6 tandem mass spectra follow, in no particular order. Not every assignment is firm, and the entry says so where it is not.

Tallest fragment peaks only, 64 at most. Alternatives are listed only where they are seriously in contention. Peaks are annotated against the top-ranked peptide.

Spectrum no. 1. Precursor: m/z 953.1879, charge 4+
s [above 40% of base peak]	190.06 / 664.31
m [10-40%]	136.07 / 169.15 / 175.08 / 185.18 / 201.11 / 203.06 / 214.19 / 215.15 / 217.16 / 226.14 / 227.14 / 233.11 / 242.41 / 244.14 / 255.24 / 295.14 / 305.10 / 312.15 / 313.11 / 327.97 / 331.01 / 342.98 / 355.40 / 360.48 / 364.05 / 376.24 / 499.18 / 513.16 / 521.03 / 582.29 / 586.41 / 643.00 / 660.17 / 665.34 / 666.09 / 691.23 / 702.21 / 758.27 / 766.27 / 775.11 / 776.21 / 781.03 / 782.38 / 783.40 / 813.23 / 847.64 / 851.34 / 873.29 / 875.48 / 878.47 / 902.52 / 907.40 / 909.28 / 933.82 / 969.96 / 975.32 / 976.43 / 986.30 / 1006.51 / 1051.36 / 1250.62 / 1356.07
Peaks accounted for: no ion series assigned
Proposed peptides: none found

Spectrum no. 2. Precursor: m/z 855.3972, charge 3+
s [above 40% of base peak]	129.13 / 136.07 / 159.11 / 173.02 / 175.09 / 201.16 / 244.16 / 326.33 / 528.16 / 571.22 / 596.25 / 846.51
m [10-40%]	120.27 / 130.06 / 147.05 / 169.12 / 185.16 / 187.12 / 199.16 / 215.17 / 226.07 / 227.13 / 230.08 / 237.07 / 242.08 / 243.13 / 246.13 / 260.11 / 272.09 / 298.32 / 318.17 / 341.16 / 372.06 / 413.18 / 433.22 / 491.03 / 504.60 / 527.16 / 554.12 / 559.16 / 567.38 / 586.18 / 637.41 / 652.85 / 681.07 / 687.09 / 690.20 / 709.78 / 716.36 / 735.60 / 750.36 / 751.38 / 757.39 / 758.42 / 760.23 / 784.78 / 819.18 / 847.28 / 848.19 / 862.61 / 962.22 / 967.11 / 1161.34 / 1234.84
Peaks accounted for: no ion series assigned
Proposed peptides: unidentified

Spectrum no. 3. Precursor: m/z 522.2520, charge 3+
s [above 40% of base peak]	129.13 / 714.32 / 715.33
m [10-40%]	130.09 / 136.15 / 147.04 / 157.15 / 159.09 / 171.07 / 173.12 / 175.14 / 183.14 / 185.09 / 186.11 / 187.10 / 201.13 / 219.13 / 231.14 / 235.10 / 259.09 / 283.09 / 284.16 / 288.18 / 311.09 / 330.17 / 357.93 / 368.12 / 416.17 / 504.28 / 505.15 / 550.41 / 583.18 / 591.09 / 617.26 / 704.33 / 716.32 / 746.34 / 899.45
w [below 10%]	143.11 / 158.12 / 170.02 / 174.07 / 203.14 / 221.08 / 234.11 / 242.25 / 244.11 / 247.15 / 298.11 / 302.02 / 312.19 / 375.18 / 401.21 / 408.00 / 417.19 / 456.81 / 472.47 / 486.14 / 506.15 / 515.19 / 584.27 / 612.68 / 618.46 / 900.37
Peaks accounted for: no ion series assigned
Proposed peptides: unassigned

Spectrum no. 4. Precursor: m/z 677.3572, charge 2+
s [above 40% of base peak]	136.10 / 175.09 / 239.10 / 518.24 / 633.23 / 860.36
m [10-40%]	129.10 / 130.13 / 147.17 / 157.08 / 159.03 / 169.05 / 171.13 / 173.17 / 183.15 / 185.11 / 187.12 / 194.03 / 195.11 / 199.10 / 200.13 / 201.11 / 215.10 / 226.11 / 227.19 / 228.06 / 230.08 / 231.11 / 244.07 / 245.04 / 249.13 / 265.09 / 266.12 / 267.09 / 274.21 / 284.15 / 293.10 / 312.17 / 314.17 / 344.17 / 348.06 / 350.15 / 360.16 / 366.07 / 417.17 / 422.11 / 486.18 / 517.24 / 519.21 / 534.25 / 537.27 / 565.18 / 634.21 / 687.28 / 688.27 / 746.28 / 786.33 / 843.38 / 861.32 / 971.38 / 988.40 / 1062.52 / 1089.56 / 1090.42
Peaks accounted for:
175.09 y1 +R
518.24 y4 +MVL
633.23 y5 +D
746.28 y6 +L
284.15 b2 +[Acetyl]-IK
157.08 y1-H2O
971.38 y9-H3PO4
267.09 b2-NH3
519.21 y4 13C
634.21 y5 13C
Proposed peptides:
* [Acetyl]-IKGS[Phospho]VLDMVLR at M+1 [very strong]
Monoisotopic mass: 1351.6935 Da
Protein's organism: Mus musculus

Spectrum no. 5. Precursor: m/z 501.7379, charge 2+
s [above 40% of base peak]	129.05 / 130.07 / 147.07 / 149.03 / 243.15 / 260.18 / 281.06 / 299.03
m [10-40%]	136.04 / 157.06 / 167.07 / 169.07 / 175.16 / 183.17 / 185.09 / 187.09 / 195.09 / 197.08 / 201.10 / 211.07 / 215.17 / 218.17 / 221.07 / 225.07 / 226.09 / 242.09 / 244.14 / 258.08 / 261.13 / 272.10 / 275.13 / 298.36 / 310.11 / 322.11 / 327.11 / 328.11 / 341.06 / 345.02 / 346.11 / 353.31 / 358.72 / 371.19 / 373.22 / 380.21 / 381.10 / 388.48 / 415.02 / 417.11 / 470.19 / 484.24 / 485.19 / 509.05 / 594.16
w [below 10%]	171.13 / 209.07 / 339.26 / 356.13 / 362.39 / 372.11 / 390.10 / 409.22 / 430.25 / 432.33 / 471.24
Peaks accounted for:
147.07 y1 +K
260.18 y2 +L
129.05 y1-H2O
485.19 y5-H3PO4
275.13 b2-NH3
243.15 y5-H3PO4²⁺ or y2-NH3
136.04 Y immonium
Proposed peptides:
* QYAGT[Phospho]AALK [strong]
Monoisotopic mass: 1001.4583 Da
Mass error: +2.9 ppm
Protein's organism: Mus musculus

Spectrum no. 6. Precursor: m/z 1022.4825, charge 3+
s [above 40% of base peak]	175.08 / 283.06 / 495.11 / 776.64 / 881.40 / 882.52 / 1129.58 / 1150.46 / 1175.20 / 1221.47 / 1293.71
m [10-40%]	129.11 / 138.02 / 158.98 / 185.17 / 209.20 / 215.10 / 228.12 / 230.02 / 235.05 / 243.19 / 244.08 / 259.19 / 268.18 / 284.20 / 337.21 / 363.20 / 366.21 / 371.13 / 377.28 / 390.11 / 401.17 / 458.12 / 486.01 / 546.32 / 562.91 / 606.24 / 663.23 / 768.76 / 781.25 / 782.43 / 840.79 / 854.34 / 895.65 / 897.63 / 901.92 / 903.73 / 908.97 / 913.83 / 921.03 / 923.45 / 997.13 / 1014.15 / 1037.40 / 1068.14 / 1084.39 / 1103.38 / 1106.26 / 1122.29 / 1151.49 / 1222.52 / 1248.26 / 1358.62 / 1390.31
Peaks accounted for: no ion series assigned
Proposed peptides: no confident match

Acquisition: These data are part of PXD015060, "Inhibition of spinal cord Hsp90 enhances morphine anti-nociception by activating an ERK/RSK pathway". Sample organism: Mus musculus. The spectra were recorded on Orbitrap Fusion Lumos. MS2 resolution: low (0.5 m/z tolerance).